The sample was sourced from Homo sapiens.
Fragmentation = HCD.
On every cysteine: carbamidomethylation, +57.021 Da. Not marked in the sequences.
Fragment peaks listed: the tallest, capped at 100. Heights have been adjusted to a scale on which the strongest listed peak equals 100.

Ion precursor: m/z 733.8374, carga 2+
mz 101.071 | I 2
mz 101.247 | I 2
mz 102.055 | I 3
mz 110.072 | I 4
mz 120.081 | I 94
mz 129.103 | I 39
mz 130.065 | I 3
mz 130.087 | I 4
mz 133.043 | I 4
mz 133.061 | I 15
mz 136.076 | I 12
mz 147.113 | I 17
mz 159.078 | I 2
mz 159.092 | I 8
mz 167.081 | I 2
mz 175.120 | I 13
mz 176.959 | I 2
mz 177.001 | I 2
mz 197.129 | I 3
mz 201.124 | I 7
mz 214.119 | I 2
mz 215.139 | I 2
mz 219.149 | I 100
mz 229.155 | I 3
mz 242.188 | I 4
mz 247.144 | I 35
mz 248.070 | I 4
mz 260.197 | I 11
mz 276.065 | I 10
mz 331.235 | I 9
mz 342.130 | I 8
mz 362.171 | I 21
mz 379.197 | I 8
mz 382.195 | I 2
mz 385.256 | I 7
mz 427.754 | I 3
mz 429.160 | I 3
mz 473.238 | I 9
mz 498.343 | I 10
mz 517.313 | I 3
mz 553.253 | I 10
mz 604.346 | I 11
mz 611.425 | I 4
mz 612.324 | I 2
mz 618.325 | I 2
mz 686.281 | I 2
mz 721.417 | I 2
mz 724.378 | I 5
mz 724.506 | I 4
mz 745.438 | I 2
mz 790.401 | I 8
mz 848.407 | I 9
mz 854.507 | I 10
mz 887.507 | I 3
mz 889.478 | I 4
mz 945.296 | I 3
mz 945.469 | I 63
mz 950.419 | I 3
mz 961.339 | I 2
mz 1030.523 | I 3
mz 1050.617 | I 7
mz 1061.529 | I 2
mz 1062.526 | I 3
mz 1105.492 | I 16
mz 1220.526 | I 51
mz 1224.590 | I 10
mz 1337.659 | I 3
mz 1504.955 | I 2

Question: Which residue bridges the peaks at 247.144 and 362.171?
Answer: The step is 115.027; aspartate (D) has residue mass 115.027 and matches it.

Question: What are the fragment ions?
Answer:
y1 +K	147.113
y2 +L	260.197
y3 +A	331.235
y4 +W	517.313
y5 +S	604.346
y8 +PDE	945.469
y8 2+	473.238
y9 +C	1105.492
y9 2+	553.253
y10 +D	1220.526
b2 +FV	247.144
b3 +D	362.171
y1-H2O	129.103
y1-NH3	130.087
y2-H2O	242.188
a2	219.149
internal DC-CO	248.070
internal DC	276.065
internal PDE	342.130
internal PDES	429.160
internal PDESWA	686.281
Imm-E	102.055
Imm-F	120.081
Imm-C(cam)	133.043
Imm-W	159.092

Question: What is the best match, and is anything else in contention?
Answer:
1. FVDCPDESWALK (prob. 99%)

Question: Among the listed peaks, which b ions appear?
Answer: b2 and b3.